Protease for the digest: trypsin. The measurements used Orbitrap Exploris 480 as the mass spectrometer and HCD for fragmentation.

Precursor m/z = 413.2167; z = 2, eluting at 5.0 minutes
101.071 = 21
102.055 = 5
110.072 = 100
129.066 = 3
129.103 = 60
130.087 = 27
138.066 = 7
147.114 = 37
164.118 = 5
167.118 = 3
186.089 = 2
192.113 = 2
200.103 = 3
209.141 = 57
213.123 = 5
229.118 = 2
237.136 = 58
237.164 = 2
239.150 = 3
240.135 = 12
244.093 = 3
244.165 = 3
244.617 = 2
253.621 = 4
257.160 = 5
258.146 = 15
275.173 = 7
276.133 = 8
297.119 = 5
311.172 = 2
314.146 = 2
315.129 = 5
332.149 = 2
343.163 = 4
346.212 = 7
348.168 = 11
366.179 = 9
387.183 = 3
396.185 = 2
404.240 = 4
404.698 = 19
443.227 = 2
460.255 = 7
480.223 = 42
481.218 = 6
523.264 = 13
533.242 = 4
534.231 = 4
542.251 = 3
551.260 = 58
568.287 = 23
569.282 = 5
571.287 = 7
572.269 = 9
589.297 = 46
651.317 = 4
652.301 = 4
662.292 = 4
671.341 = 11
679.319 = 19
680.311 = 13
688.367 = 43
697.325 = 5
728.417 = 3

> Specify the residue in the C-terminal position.
Lysine, i.e. K.

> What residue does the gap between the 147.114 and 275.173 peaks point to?
Spacing 128.059 -> glutamine (Q), residue mass 128.059.

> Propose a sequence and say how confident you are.
HVENAQK
Confidence: high

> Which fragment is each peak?
101.071	Imm-Q
102.055	Imm-E
110.072	Imm-H
129.103	y1-H2O
130.087	y1-NH3
147.114	y1
186.089	internal-NA
200.103	internal-AQ
209.141	a2
229.118	internal-VE
237.136	b2
244.093	internal-EN
257.160	y2-H2O
258.146	y2-NH3
275.173	y2
276.133	b5^2+
314.146	internal-NAQ
343.163	internal-VEN
346.212	y3
348.168	b3-H2O
366.179	b3
443.227	y4-NH3
460.255	y4
480.223	b4
523.264	a5
534.231	b5-NH3
551.260	b5
571.287	y5-H2O
572.269	y5-NH3
589.297	y5
662.292	b6-NH3
671.341	y6-NH3
679.319	b6
688.367	y6

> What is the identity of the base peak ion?
For m/z 110.072, the assignment is Imm-H: the immonium ion of histidine.

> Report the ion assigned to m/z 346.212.
The ion y3 gives the peak at m/z 346.212; it corresponds to the last 3 residues (AQK), charge 1+.